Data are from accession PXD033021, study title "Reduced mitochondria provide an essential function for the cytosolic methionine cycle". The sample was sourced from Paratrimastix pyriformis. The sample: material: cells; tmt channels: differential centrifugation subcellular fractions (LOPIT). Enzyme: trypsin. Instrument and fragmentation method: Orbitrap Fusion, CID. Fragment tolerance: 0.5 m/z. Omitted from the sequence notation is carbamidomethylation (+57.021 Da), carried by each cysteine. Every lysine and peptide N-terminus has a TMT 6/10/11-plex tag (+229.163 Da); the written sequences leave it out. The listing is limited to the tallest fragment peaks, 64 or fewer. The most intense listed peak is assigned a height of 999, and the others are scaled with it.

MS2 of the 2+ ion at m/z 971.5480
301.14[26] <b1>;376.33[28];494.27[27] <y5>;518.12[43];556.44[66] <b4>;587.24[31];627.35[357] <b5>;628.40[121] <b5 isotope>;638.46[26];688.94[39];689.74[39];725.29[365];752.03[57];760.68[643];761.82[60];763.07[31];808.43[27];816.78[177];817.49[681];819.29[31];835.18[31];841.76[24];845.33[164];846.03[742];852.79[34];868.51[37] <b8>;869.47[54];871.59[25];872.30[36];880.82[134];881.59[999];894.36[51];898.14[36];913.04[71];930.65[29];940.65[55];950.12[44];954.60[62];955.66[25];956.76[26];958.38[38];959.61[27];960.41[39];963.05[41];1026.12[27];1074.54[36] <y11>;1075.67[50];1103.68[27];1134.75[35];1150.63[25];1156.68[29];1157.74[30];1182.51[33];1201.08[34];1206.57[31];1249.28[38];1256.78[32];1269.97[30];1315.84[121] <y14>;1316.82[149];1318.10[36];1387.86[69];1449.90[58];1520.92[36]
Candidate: ALAAAPGSPALDLAALGAY [0.80]
Observed mass: 1941.081 Da